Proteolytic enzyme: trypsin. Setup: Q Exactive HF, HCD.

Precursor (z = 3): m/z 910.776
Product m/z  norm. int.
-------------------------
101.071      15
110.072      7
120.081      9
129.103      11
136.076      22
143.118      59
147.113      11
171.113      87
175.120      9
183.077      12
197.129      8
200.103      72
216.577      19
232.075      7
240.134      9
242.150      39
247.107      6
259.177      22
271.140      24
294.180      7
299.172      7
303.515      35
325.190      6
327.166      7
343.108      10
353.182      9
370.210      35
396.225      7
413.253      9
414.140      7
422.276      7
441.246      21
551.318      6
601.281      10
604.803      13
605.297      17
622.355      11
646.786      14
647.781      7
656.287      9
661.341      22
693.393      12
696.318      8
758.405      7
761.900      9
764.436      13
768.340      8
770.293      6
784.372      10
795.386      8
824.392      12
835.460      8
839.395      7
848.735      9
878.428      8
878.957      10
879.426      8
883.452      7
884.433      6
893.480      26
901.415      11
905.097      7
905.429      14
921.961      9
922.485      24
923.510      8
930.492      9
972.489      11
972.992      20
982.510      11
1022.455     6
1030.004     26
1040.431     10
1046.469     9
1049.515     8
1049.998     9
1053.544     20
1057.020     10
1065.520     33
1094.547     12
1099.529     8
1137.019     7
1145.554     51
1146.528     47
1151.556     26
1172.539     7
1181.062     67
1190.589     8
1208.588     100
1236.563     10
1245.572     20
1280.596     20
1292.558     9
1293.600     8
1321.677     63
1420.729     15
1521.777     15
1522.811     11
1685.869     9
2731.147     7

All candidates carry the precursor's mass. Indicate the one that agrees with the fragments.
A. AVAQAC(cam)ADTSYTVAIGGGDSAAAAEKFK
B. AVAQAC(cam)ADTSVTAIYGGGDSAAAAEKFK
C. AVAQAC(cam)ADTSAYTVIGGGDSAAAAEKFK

Answer: C

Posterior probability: 0.99
Fragment annotation: immonium Q = 101.071; immonium F = 120.081; y1-H2O = 129.103; immonium Y = 136.076; a2 = 143.118; y1 = 147.113; b2 = 171.113; internal AQ = 200.103; internal AC(cam) = 232.075; b3 = 242.150; internal AQA = 271.140; y2 = 294.180; internal VAQ = 299.172; b4-NH3 = 353.182; b4 = 370.210; a5 = 413.253; y3 = 422.276; b5 = 441.246; y4 = 551.318; b6 = 601.281; y13^2+ = 604.803; y5 = 622.355; y14^2+ = 661.341; y6 = 693.393; y7 = 764.436; y8 = 835.460; parent-NH3^3+ = 905.097; parent-NH3^3+ isotope = 905.429; y19^2+ = 921.961; y9 = 922.485; y20^2+ = 972.489; y20^2+ isotope = 972.992; y21^2+ = 1030.004; b11 = 1046.469; y22-NH3^2+ = 1057.020; y22^2+ = 1065.520; y11 = 1094.547; y23-NH3^2+ = 1137.019; y23^2+ = 1145.554; y12 = 1151.556; y24-NH3^2+ = 1172.539; y24^2+ = 1181.062; y13-H2O = 1190.589; y13 = 1208.588; y25-NH3^2+ = 1236.563; y26^2+ = 1280.596; b13-H2O = 1292.558; y14 = 1321.677; y15 = 1420.729; y16 = 1521.777